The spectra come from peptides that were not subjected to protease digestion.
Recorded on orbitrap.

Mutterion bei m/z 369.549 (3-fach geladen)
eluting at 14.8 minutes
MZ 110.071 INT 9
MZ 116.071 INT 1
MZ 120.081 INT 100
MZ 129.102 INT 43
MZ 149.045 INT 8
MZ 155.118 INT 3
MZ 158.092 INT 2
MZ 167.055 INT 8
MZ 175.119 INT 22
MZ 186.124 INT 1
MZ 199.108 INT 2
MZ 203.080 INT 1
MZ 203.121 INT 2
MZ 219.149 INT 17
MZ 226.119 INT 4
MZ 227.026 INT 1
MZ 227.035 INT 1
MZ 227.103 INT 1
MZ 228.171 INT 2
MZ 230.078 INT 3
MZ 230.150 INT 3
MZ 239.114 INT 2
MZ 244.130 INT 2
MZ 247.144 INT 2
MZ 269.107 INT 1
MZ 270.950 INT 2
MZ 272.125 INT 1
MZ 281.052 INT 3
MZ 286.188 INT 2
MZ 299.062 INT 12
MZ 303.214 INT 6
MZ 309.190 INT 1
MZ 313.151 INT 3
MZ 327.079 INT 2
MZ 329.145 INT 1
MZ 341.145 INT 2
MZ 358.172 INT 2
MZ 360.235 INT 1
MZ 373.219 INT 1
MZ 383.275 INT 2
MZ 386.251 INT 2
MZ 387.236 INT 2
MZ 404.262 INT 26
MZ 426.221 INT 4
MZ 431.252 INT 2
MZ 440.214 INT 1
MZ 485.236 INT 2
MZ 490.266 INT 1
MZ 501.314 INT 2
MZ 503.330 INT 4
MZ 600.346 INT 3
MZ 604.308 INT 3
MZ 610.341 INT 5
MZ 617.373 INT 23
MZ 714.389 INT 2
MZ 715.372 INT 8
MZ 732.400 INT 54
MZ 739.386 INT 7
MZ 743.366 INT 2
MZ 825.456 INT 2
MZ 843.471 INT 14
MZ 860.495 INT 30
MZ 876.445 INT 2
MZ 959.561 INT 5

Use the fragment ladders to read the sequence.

The precursor's neutral mass is 1105.625 Da, given m/z 369.549 and charge 3+.

Reading from the C-terminal end, the y series starts at water plus a proton (19.018):
y1 175.119: +156.101 = R
y2 303.214: +128.095 = K
y3 404.262: +101.048 = T
y4 503.330: +99.068 = V
y5 617.373: +114.043 = N
y6 732.400: +115.027 = D
y7 860.495: +128.095 = K
y8 959.561: +99.066 = V
Last y -> MH+ (whole peptide): 147.07 = F

The b ions, taken from the N-terminus, build up from a proton (1.007):
b2 247.144: +246.137 = a gap that may be F + V (this step gives no order)
b4 490.266: +243.122 = a gap that may be D + K, or R + S (this step gives no order)
b5 604.308: +114.042 = N

The sequence assigned to this spectrum is FVKDNVTKR, and its computed mass is 1105.624 Da.

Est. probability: 0.99
Annotated peaks: 120.081 [imm F], 158.092 [y1-NH3], 175.119 [y1], 219.149 [a2], 228.171 [internal-VK], 230.078 [internal-DN], 230.150 [internal-TK], 244.130 [internal-KD], 247.144 [b2], 286.188 [y2-NH3], 303.214 [y2], 309.190 [y5^2+], 329.145 [internal-DNV], 358.172 [internal-KDN], 386.251 [y3-H2O], 387.236 [y3-NH3], 404.262 [y3], 490.266 [b4], 503.330 [y4], 600.346 [y5-NH3], 604.308 [b5], 617.373 [y5], 714.389 [y6-H2O], 715.372 [y6-NH3], 732.400 [y6], 843.471 [y7-NH3], 860.495 [y7], 959.561 [y8]